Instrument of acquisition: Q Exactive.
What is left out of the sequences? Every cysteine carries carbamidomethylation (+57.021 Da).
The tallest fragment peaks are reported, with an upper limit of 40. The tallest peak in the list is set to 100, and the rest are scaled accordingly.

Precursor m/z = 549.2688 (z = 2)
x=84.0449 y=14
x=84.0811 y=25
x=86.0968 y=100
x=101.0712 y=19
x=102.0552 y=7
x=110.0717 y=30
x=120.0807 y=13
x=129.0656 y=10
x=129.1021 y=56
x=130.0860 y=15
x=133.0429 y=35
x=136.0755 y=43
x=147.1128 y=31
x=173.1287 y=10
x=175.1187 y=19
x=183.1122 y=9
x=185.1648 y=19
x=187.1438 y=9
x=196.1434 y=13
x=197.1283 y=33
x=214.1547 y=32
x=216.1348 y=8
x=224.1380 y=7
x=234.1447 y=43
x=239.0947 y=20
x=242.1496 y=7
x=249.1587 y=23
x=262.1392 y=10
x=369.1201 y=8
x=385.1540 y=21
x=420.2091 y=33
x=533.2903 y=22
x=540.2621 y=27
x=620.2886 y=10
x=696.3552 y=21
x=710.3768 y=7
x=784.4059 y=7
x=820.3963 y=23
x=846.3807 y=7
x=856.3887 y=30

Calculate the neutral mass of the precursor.
From (m/z − 1.00728) × 2 we get 1096.523 Da.

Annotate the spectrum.
147.11	y1 +K
234.14	y2 +S
420.21	y4 +GE
533.29	y5 +L
696.36	y6 +Y
856.39	y7 +C
242.15	b2 +QI
129.10	y1-H2O
130.09	y1-NH3
216.13	y2-H2O
224.14	b2-H2O
385.15	b3-NH3
846.38	b7-H2O
101.07	a1
214.15	a2
540.26	p-H2O^2
84.04	imm(E-H2O)
84.08	imm(K-NH3)
86.10	imm(L/I)
102.06	imm(E)
133.04	imm(C(cam))
136.08	imm(Y)

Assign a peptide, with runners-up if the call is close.
QICYLGESK
P(correct): 99%

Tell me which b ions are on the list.
b2.

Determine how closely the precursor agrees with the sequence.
+0.7 ppm, based on a calculated m/z of 549.2684.

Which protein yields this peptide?
Exportin-4 (XPO4, Q9C0E2), residues 866 to 874.

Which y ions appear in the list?
y1, y2, y4, y5, y6 and y7.